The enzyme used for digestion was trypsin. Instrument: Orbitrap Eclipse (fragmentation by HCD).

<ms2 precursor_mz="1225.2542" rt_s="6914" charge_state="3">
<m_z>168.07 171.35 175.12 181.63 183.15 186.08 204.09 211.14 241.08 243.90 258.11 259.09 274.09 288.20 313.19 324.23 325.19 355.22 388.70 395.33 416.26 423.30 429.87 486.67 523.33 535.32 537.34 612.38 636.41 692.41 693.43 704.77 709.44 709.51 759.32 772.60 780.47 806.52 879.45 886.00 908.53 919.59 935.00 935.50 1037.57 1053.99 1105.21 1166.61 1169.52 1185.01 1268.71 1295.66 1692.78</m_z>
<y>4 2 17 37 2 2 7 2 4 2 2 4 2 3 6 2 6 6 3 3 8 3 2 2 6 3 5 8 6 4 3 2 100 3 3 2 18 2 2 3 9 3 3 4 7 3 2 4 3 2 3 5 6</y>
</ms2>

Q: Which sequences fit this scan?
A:
1. VVNPLIGLLGEYGGDSDYEEEEEEEQAPPVQLR - 99%

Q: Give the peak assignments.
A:
175.12 → y1+
183.15 → int PL-CO
211.14 → int PL
241.08 → int EE-H2O
258.11 → int EQ
259.09 → int EE
288.20 → y2+
313.19 → b3+
324.23 → int PLI
325.19 → int NPL
355.22 → y6++
416.26 → y3+
523.33 → b5+
535.32 → int PPVQL
612.38 → y5+
636.41 → b6+
692.41 → y6-NH3+
693.43 → b7+
709.44 → y6+
780.47 → y7+
806.52 → b8+
908.53 → y8+
919.59 → b9+
1037.57 → y9+
1166.61 → y10+
1268.71 → b12+
1295.66 → y11+

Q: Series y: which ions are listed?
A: y1, y2, y3, y5, y6, y7, y8, y9, y10 and y11.

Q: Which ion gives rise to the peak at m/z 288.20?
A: The peak at m/z 288.20 comes from y2+, that is, the last 2 residues (LR), charge 1+.